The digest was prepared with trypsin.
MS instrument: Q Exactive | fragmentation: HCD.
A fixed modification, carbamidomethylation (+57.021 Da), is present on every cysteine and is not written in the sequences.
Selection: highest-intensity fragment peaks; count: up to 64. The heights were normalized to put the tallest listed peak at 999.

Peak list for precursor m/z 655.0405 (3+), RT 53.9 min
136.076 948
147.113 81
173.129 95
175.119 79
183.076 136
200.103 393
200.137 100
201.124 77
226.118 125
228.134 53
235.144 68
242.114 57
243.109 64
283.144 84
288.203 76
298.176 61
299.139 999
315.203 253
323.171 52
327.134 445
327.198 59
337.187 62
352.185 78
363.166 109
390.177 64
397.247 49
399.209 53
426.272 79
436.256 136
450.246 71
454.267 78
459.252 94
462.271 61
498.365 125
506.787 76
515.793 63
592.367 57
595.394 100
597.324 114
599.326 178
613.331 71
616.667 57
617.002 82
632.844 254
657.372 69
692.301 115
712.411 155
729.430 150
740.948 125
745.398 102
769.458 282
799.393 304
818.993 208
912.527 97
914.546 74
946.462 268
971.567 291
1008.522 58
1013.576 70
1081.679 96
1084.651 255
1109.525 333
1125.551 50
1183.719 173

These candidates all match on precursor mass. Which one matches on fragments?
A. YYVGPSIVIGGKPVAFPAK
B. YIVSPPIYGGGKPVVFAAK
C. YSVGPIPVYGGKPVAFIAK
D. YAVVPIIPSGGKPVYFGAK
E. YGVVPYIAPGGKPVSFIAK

A fits best. Matched b and y ions stand at 13 for A, 3 for B, 1 for C, 1 for D and 1 for E.

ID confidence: firm, 99%
Peaks accounted for:
147.11,y1
315.20,y3
462.27,y4
729.43,y7
914.55,y9
971.57,y10
1084.65,y11
1183.72,y12
592.37,y12 2+
740.95,y15 2+
769.46,y16 2+
818.99,y17 2+
327.13,b2
200.14,y2-H2O
201.12,y2-NH3
298.18,y3-NH3
657.37,b13-H2O 2+
299.14,a2
228.13,internal-IGG
242.11,internal-GPS
397.25,internal-PSIV
136.08,Y immonium